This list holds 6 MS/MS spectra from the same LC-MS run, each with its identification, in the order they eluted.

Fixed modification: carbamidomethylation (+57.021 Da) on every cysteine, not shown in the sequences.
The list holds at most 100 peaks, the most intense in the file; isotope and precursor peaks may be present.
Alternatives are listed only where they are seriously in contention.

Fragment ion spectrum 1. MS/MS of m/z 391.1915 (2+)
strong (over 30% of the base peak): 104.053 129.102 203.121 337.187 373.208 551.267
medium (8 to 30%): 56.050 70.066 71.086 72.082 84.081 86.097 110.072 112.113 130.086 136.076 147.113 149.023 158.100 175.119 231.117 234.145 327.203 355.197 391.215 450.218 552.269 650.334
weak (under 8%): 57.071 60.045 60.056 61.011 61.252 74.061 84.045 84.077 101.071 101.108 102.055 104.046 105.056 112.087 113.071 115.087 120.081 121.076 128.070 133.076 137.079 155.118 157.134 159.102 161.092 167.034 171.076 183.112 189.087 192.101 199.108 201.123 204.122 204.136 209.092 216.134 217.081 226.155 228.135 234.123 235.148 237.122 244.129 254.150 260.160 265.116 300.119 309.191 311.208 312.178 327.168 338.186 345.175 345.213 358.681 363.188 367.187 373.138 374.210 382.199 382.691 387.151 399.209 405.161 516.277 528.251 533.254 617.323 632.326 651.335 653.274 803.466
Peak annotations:
y1 +K	147.113
y2 +S	234.145
y3 +E	363.188
y4 +S	450.218
y5 +T	551.267
y6 +V	650.334
b2 +MV	231.117
y1-H2O	129.102
y1-NH3	130.086
y2-H2O	216.134
y3-H2O	345.175
y5-H2O	533.254
y6-H2O	632.326
a2	203.121
TSES internal	405.161
imm S	60.045
imm V	72.082
imm T	74.061
imm E-H2O	84.045
imm K-NH3	84.081
imm K	101.108
imm E	102.055
imm M	104.053
imm M M+1	105.056
a2 M+1	204.122
y2 M+1	235.148
y5 M+1	552.269
y6 M+1	651.335
Putative IDs:
  MVTSESK	0.99
Elemental formula: C31H56N8O13S
Theoretical neutral mass: 780.3688 Da
Share of listed intensity explained: 45%
Backbone bonds with an ion: 6 of 6
Source protein: Transferrin receptor protein 1 (TFRC, P02786)
Stretches of unproven order: none

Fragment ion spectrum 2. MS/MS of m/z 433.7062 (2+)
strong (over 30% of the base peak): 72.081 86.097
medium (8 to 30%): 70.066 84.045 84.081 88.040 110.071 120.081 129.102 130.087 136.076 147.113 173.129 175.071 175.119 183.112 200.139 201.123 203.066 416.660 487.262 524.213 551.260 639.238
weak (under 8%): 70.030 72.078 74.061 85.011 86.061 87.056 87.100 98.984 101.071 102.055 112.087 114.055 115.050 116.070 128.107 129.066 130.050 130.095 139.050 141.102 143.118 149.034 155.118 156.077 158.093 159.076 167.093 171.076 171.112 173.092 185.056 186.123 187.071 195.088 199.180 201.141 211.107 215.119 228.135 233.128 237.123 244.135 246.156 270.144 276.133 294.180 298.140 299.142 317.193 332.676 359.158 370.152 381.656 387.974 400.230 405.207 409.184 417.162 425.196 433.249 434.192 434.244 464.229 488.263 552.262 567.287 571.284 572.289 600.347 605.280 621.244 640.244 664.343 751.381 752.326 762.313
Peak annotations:
y1 +R	175.119
y2 +A	246.156
y3 +A	317.193
y4 +M[+15.9949]	464.229
y5 +S	551.260
y5^2	276.133
y6 +L	664.343
y6^2	332.676
y7 +S	751.381
b2 +DS	203.066
y1-NH3	158.093
y4-CH4SO	400.230
y5-CH4SO	487.262
y5-CH4SO^2	244.135
y6-CH4SO	600.347
b2-H2O	185.056
b3-H2O	298.140
a1	88.040
a2	175.071
precursor-NH3^2	425.196
imm L/I	86.097
imm R-NH3	112.087
imm L/I M+1	87.100
b3-H2O M+1	299.142
y5-CH4SO M+1	488.263
y5 M+1	552.262
Putative IDs:
  DSLSM[+15.9949]AAR	0.99
Elemental formula: C33H59N11O14S
Theoretical neutral mass: 865.3964 Da
Share of listed intensity explained: 38%
Backbone bonds with an ion: 7 of 7
Source protein: Phosphoribosylformylglycinamidine synthase (PFAS, O15067)
Stretches of unproven order: none

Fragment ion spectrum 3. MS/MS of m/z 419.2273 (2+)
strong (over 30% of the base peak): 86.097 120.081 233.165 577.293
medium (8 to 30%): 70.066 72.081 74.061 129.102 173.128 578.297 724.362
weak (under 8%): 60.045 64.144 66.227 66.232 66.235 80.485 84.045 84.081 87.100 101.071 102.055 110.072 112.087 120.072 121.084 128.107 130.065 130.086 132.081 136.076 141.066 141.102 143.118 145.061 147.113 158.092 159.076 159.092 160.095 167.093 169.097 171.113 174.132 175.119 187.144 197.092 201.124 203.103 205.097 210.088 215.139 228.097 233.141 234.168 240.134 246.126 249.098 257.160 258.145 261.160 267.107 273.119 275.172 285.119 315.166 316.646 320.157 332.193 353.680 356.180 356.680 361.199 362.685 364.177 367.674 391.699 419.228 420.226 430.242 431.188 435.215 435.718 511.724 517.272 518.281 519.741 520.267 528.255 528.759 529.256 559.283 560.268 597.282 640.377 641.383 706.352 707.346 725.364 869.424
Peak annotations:
y1 +K	147.113
y2 +Q	275.172
y3 +G	332.193
y5 +TS	520.267
y6 +G	577.293
y7 +F	724.362
y7^2	362.685
b2 +LF	261.160
y1-H2O	129.102
y1-NH3	130.086
y2-H2O	257.160
y2-NH3	258.145
y3-NH3	315.166
y6-H2O	559.283
y6-NH3	560.268
y7-H2O	706.352
y7-H2O^2	353.680
a2	233.165
precursor^2	419.228
GT-H2O internal	141.066
SG internal	145.061
GT internal	159.076
FG internal	205.097
SGQ internal	273.119
imm S	60.045
imm T	74.061
imm Q-NH3	84.045
imm K-NH3	84.081
imm L/I	86.097
imm Q	101.071
imm F	120.081
imm L/I M+1	87.100
imm F M+1	121.084
a2 M+1	234.168
y6 M+1	578.297
y7 M+1	725.364
Putative IDs:
  LFGTSGQK	0.99
Elemental formula: C37H60N10O12
Theoretical neutral mass: 836.4392 Da
Share of listed intensity explained: 69%
Backbone bonds with an ion: 6 of 7
Source protein: Epidermal growth factor receptor (EGFR, P00533)
Stretches of unproven order: T4-S5

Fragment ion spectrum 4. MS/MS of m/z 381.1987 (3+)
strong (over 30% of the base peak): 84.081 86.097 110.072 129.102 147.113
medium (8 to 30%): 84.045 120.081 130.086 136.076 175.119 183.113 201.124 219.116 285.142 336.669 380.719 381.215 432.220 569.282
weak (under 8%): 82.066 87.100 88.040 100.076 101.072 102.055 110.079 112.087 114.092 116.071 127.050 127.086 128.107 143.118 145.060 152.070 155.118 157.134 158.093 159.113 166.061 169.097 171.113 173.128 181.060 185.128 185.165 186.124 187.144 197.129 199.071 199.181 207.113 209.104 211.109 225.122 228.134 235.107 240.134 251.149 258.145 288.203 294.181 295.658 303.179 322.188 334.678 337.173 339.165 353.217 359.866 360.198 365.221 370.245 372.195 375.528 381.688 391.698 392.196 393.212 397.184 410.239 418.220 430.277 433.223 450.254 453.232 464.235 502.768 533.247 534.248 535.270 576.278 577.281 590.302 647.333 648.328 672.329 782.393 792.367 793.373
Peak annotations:
y1 +R	175.119
y3 +AG	303.179
y4 +E	432.220
y5 +H	569.282
y5^2	285.142
y6^2 +V	334.678
y7 +N	782.393
y7^2	391.698
y1-NH3	158.093
b2-CH4SO	183.113
b4-CH4SO	410.239
a2	219.116
precursor-CH4SO^3	359.866
precursor-NH3^3	375.528
imm E-H2O	84.045
imm L/I	86.097
imm E	102.055
imm H	110.072
imm R-NH3	112.087
imm L/I M+1	87.100
precursor-CH4SO^3 M+1	360.198
y7^2 M+1	392.196
y4 M+1	433.223
Putative IDs:
  M[+15.9949]VINVHEAGR	0.99
Elemental formula: C47H80N16O15S
Theoretical neutral mass: 1140.5710 Da
Share of listed intensity explained: 42%
Backbone bonds with an ion: 6 of 9
Source protein: Hepatocyte growth factor receptor (MET, P08581)
Stretches of unproven order: M1-I3, A8-G9

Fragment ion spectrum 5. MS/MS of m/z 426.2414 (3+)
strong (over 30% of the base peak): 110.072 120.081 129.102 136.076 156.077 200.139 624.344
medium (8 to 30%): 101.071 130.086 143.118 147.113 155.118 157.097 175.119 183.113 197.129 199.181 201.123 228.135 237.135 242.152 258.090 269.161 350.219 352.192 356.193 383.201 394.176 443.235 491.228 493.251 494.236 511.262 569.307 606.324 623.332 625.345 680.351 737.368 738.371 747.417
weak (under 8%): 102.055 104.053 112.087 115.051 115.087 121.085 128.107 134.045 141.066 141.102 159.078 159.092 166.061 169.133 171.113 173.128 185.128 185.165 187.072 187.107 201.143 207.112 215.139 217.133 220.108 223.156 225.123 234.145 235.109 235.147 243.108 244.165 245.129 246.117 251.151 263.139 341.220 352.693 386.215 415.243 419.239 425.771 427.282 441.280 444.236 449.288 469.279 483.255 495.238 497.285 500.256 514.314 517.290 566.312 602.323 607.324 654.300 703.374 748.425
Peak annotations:
y1 +K	147.113
y2 +P	244.165
y3 +P	341.220
y3^2	171.113
y6 +GEP	624.344
y7^2 +S	356.193
y1-H2O	129.102
y1-NH3	130.086
y6-H2O	606.324
b2-H2O	225.123
a2	215.139
imm E	102.055
y6-H2O M+1	607.324
y6 M+1	625.345
Putative IDs:
  LEIPISGEPPPK	0.85
Elemental formula: C59H97N13O18
Theoretical neutral mass: 1275.7075 Da
Share of listed intensity explained: 18%
Backbone bonds with an ion: 5 of 11
Source protein: Myosin-binding protein C, slow-type (MYBPC1, Q00872)
Stretches of unproven order: L1-I5, G7-P9

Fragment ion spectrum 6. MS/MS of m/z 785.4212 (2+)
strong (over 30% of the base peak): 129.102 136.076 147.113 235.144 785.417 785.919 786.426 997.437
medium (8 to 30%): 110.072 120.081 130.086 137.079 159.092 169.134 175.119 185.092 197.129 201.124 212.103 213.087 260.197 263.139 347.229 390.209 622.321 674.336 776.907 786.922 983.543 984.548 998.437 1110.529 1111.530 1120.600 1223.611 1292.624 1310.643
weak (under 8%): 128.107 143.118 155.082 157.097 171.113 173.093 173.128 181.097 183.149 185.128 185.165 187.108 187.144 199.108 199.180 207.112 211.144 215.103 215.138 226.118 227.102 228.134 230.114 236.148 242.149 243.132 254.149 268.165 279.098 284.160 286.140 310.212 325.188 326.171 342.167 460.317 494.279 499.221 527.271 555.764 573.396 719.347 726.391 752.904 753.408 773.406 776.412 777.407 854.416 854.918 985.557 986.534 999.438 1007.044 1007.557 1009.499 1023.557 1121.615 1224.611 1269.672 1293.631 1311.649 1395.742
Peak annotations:
y1 +K	147.113
y2 +I	260.197
y3 +S	347.229
y4 +L	460.317
y5 +I	573.396
b7	719.347
b9 +YD	997.437
b9^2	499.221
b10 +I	1110.529
b10^2	555.764
b11 +L	1223.611
b12 +S	1310.643
y1-H2O	129.102
y1-NH3	130.086
b12-H2O	1292.624
precursor-H2O^2	776.412
precursor-NH3^2	776.907
precursor^2	785.417
SAA-H2O internal	212.103
SAA internal	230.114
imm F	120.081
imm Y	136.076
imm Y M+1	137.079
precursor-NH3^2 M+1	777.407
precursor^2 M+1	785.919
precursor^2 M+2	786.426
precursor^2 M+3	786.922
b9 M+1	998.437
b9 M+2	999.438
b10 M+1	1111.530
b11 M+1	1224.611
b12-H2O M+1	1293.631
b12 M+1	1311.649
Putative IDs:
  RFSAAGEYDILSIK	0.90
Elemental formula: C71H112N18O22
Theoretical neutral mass: 1568.8199 Da
Share of listed intensity explained: 55%
Backbone bonds with an ion: 6 of 13
Source protein: Protocadherin Fat 1 (FAT1, Q14517)
Stretches of unproven order: R1-E7, Y8-D9

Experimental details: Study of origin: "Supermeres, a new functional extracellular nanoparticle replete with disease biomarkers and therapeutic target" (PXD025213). The sample was taken from Homo sapiens. The peptides result from digestion with trypsin. How were the spectra acquired? On Q Exactive Plus, using HCD.